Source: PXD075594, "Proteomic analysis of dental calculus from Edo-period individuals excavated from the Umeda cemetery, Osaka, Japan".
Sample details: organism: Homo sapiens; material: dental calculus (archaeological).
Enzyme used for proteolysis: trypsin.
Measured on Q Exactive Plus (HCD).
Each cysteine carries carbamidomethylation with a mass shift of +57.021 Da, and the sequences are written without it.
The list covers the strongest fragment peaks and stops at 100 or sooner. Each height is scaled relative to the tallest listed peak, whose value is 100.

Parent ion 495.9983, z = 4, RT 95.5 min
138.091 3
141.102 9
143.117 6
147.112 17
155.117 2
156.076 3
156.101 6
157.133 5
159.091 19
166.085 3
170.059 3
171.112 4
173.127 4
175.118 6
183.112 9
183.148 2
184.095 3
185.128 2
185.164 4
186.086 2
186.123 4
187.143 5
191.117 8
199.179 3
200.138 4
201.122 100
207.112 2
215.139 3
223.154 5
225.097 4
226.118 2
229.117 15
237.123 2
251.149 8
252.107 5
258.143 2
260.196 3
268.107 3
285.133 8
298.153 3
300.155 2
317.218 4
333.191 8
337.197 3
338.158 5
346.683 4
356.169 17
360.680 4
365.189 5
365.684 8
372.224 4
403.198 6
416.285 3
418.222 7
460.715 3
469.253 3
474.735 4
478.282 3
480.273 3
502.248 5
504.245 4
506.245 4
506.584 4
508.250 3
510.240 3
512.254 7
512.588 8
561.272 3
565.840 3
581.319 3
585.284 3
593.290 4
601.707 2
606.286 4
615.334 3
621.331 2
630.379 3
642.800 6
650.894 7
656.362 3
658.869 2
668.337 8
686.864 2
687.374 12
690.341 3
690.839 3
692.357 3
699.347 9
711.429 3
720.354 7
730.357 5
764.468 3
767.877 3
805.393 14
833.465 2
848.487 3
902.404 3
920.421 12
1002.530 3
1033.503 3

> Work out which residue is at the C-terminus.
K = lysine.

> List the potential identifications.
DLAFHLGGHIN[+0.9840]HSTFWK
ID confidence: 0.99

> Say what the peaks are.
147.112 y1; 333.191 y2; 668.337 y5; 805.393 y6; 403.198 y6^2; 920.421 y7; 460.715 y7^2; 1033.503 y8; 642.800 y11^2; 699.347 y12^2; 767.877 y13^2; 512.254 y13^3; 561.272 y14^3; 229.117 b2; 300.155 b3; 474.735 b9^2; 902.404 y7-H2O; 508.250 y8-H2O^2; 690.341 y12-H2O^2; 690.839 y12-NH3^2; 201.122 a2; 143.117 int LG-CO; 157.133 int LA-CO; 171.112 int LG; 185.128 int LA; 223.154 int HL-CO; 225.097 int HS; 251.149 int HL; 252.107 int GGH; 285.133 int FH; 356.169 int AFH; 365.189 int HLGG; 469.253 int LAFH; 159.091 immonium W; 512.588 y13^3 M+1

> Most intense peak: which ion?
The ion a2 gives the peak at m/z 201.122; it corresponds to the first 2 residues (DL), charge 1+, minus CO.